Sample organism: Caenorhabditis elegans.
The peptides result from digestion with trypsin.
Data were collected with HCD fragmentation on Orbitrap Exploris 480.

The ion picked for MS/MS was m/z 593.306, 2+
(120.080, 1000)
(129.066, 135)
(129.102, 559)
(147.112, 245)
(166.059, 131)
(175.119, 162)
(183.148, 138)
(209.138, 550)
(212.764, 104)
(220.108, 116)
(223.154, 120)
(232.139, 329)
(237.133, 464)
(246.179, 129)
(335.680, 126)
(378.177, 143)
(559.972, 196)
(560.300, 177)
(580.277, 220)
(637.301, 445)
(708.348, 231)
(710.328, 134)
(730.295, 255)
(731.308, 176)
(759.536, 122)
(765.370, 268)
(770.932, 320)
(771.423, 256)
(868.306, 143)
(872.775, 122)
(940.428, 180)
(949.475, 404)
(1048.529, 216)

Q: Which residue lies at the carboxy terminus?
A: Lysine, written K.

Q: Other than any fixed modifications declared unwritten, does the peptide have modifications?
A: Yes, the peptide is modified: carbamidomethylation on C6.

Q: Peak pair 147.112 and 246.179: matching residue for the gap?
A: That is a gap of 99.067, so it matches valine (V) (residue mass 99.068).

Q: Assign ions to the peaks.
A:
- 147.11: y1 +K
- 246.18: y2 +V
- 949.48: y8
- 237.13: b2 +HV
- 730.30: b6
- 940.43: b8 +PI
- 129.10: y1-H2O
- 335.68: y6-NH3^2+
- 209.14: a2
- 120.08: immonium F

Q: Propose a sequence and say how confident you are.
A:
- HVDFAC[Carbamidomethyl]PIVK - near certain, 99%

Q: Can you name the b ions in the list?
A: b2, b6 and b8.

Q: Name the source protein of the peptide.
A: BTB domain-containing protein (btbd-10, Q21747), residues 483 to 492.